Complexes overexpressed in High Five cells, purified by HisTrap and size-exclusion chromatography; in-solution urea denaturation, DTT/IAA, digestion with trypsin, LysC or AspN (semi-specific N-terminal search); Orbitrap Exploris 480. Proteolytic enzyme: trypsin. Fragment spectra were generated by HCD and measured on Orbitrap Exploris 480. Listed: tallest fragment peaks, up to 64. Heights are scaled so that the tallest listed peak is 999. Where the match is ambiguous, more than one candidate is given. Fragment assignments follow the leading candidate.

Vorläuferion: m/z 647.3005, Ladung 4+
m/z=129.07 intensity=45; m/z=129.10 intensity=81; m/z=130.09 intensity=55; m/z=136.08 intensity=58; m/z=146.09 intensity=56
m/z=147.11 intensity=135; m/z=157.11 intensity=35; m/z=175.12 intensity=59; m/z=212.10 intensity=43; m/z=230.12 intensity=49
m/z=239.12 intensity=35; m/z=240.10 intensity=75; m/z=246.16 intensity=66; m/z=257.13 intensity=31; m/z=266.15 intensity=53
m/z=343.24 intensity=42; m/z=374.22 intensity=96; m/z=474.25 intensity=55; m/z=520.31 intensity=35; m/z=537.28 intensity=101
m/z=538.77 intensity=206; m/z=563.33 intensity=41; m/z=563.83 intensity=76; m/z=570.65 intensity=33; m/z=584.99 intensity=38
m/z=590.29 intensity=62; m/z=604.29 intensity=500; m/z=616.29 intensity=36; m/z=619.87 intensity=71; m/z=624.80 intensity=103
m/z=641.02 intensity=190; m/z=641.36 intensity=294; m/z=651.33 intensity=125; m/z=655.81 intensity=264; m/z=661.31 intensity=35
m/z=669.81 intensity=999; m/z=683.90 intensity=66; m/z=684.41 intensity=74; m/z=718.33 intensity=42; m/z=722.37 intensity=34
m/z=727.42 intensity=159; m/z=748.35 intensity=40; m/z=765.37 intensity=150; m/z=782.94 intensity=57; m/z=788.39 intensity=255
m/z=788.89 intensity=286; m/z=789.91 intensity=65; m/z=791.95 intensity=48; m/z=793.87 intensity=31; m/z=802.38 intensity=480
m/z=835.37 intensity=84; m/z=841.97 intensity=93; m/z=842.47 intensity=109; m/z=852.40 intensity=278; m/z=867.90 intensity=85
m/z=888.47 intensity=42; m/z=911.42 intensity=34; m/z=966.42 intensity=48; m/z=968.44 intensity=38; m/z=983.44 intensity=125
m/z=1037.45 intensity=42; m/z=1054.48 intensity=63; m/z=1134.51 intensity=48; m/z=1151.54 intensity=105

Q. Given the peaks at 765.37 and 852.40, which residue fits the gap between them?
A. A gap of 87.03 fits serine (S), residue mass 87.03.

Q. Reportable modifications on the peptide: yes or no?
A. No, none to report.

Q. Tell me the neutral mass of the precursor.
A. First m/z − 1.00728, then × 4: 2585.173 Da.

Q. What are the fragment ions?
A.
immonium Y 136.08
y1-H2O 157.11
y1 175.12
int GPG 212.10
y2 246.16
int PPA 266.15
y3 374.22
b9^2+ 474.25
y4 537.28
b10^2+ 538.77
b11^2+ 604.29
y11-NH3^2+ 616.29
y11^2+ 624.80
y5 651.33
b12^2+ 669.81
b13^2+ 718.33
y6-NH3 748.35
y6 765.37
b15-NH3^2+ 793.87
b15^2+ 802.38
y7-NH3 835.37
y7 852.40
b16^2+ 867.90
b17^2+ 911.42
y8-NH3 966.42
b18^2+ 968.44
y8 983.44
y9-NH3 1037.45
y9 1054.48
y10-NH3 1134.51
y10 1151.54

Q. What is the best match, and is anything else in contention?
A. RPPGPGRNDEMMPPAMSNNYQAR
Probability: 99%
Alternatives: none close

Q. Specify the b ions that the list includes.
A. b9, b10, b11, b12, b13, b15, b16, b17 and b18.

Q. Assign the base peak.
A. The signal at m/z 669.81 is annotated b12^2+: the first 12 residues (RPPGPGRNDEMM), charge 2+.

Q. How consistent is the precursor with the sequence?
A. Computed m/z 647.2994, giving +1.7 ppm error.